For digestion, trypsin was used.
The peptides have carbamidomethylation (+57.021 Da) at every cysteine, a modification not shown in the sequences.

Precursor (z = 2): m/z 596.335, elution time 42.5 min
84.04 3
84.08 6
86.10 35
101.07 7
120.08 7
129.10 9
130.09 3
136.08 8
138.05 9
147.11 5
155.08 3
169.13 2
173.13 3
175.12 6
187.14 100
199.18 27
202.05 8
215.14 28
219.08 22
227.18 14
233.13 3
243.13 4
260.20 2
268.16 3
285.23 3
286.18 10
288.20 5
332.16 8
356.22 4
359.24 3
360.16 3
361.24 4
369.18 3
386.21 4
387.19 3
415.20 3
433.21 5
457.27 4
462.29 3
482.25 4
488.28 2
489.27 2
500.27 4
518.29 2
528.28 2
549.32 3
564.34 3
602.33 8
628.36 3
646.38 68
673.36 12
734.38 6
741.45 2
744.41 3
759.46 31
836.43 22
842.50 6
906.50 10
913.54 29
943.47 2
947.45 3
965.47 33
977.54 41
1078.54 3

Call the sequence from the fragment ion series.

With m/z 596.335 and charge 2+, the precursor has a neutral mass of 1190.655 Da.

y ladder from the C-terminus, baseline water + proton = 19.018:
y1 147.11: +128.09 = K
y2 260.20: +113.09 = L/I
y3 361.24: +101.04 = T
y4 462.29: +101.05 = T
y5 549.32: +87.03 = S
y6 646.38: +97.06 = P
y7 759.46: +113.08 = L/I
y8 906.50: +147.04 = M(+15.99)
y9 977.54: +71.04 = A
Between the last y ion and the whole peptide (MH+): 214.12 = a gap that may be L/I + T (this step gives no order)

b ions: N-terminus first, starting mass one proton (1.007):
b2 215.14: +214.13 = a gap that may be L/I + T (this step gives no order)
b3 286.18: +71.04 = A
b4 433.21: +147.03 = M(+15.99)

From these steps alone: <gap 214.13>AM(+15.99)LPSTTLK. Leu and Ile weigh the same, so both are written L.

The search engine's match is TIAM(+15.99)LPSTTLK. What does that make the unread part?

Gap 214.13 -> TI (214.132)
Total: 1190.658 Da calculated, 1190.655 Da from the precursor.

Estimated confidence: 99%
Assignments: immonium K-NH3 at 84.08, immonium L/I at 86.10, y1-H2O at 129.10, y1-NH3 at 130.09, y1 at 147.11, a2 at 187.14, b2 at 215.14, int(AM(+15.99)) at 219.08, y2 at 260.20, b3-H2O at 268.16, b3 at 286.18, int(IAM(+15.99)) at 332.16, y3 at 361.24, int(PSTT) at 387.19, b4-H2O at 415.20, b4 at 433.21, y9-CH4SO 2+ at 457.27, y4 at 462.29, y9 2+ at 489.27, int(PSTTL) at 500.27, b5-H2O at 528.28, y5 at 549.32, parent-CH4SO 2+ at 564.34, y6-H2O at 628.36, y6 at 646.38, y7-H2O at 741.45, y7 at 759.46, y8-CH4SO at 842.50, y8 at 906.50, y9-CH4SO at 913.54, y9 at 977.54
Probably co-isolated: LLEYANEAIR [z=2] - y1 at 175.12, b2 at 227.18, y2 at 288.20, b3 at 356.22, y3 at 359.24, y4 at 488.28, y5 at 602.33, y6 at 673.36, y7 at 836.43, y8 at 965.47